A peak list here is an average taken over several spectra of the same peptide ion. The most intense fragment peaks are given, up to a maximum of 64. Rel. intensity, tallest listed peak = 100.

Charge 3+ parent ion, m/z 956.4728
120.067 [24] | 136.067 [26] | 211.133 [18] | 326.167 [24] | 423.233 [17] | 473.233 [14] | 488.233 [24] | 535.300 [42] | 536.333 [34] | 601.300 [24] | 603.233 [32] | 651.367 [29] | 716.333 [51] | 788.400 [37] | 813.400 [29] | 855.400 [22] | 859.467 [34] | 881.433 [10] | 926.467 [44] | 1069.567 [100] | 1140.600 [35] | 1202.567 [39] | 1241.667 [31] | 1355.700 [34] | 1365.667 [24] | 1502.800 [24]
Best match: LPDFQDPIFEYFNTAPLAHDLTFR, 0.98
Formula: C136H191N31O38; Monoisotopic mass: 2866.3966 Da; Matched intensity: 81%; Backbone bonds with an ion: 17 of 23; Organism: Rattus norvegicus; Stretches of unproven order: L1-D3, F9-E10, P16-L17, T22-R24
Peaks accounted for:
120.067 [24] ? | 136.067 [26] ? | 211.133 [18] ? | 326.167 [24] b3 | 423.233 [17] y3 | 473.233 [14] b4 | 488.233 [24] ? | 535.300 [42] y9++ | 536.333 [34] y4 | 601.300 [24] b5 | 603.233 [32] ? | 651.367 [29] y5 | 716.333 [51] b6 | 788.400 [37] y6 | 813.400 [29] b7 | 855.400 [22] ? | 859.467 [34] y7 | 881.433 [10] ? | 926.467 [44] b8 | 1069.567 [100] y9 | 1140.600 [35] y10 | 1202.567 [39] b10 | 1241.667 [31] y11 | 1355.700 [34] y12 | 1365.667 [24] b11 | 1502.800 [24] y13

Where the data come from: organism=Rattus norvegicus. Fragmentation: CID.